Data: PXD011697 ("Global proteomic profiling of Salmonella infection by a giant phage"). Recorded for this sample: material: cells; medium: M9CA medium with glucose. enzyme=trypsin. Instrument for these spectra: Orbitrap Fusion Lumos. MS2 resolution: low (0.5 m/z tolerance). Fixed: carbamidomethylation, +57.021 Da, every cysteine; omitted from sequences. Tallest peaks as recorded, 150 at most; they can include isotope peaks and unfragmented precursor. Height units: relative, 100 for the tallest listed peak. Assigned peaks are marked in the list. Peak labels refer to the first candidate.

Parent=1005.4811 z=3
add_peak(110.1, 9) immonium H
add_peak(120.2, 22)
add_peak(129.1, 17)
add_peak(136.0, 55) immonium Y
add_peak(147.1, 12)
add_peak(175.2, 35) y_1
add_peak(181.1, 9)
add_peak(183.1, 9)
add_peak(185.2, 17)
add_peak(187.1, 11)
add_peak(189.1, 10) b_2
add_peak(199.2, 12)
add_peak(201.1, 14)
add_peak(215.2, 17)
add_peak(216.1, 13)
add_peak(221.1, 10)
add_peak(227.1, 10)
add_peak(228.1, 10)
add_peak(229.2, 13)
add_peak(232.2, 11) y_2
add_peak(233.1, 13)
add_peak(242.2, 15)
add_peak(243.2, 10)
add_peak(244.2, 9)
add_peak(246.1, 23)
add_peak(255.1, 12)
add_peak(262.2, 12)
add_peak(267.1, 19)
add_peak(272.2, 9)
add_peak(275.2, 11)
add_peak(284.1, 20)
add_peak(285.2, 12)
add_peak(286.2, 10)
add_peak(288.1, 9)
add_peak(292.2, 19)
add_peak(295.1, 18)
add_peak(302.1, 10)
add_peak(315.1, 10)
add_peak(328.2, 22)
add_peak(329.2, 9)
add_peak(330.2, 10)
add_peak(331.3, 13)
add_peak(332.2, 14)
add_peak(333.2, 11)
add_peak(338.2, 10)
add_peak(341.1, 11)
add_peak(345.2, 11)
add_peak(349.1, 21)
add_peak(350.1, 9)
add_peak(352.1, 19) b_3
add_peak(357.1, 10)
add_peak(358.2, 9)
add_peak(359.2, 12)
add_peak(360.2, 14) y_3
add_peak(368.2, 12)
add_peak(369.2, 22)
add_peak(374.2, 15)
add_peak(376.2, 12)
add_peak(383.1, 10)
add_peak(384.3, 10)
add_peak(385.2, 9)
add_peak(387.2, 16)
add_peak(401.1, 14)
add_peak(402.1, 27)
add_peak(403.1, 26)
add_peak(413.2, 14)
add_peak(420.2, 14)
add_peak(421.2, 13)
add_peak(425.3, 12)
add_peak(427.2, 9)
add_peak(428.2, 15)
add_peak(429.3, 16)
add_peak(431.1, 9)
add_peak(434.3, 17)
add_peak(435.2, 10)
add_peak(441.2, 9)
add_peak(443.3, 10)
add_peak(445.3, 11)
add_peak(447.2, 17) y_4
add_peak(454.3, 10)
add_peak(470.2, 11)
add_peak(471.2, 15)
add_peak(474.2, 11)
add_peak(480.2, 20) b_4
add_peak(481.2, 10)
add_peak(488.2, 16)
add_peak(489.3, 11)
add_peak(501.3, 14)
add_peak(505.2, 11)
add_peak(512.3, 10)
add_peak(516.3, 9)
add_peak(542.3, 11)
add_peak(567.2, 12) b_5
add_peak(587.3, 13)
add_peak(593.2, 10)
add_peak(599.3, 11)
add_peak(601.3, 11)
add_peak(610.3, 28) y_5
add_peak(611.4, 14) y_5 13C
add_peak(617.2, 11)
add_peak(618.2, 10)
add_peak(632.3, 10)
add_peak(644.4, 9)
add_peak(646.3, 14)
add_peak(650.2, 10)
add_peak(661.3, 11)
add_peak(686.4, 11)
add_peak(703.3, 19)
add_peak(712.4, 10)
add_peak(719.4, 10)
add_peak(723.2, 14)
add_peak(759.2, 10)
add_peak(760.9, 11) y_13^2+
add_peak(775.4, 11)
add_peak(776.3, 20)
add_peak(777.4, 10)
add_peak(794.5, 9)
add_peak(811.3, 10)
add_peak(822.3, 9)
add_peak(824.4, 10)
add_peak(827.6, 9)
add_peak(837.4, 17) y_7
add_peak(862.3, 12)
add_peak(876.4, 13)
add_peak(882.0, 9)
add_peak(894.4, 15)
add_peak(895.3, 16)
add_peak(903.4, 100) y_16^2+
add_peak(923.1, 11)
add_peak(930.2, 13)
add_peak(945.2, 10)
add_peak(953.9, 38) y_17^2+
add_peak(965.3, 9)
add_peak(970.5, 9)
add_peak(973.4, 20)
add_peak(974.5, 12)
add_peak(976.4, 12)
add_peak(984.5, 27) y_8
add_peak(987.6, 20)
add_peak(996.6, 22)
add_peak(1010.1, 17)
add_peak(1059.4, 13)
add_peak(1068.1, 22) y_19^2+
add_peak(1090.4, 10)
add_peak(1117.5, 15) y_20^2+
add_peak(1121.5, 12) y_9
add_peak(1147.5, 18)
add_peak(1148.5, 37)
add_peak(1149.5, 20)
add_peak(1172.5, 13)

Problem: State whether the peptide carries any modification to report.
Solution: None to report.

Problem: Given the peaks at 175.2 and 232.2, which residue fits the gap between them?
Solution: The step is 57.0; glycine (G) has residue mass 57.0 and matches it.

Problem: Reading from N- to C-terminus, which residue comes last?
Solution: R = arginine.

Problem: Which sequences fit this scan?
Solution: MGYQSTLVDITPSTDGLNHFNIYSQGR (confidence 0.99)

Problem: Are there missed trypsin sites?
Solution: There are none.

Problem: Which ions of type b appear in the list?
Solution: b2, b3, b4 and b5.

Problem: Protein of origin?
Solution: Uncharacterized protein (SPN3US_0224, G5DEW7), residues 64 to 90.

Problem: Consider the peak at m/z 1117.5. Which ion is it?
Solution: mz=1117.5; ion=y_20^2+; description=the last 20 residues (VDITPSTDGLNHFNIYSQGR), charge 2+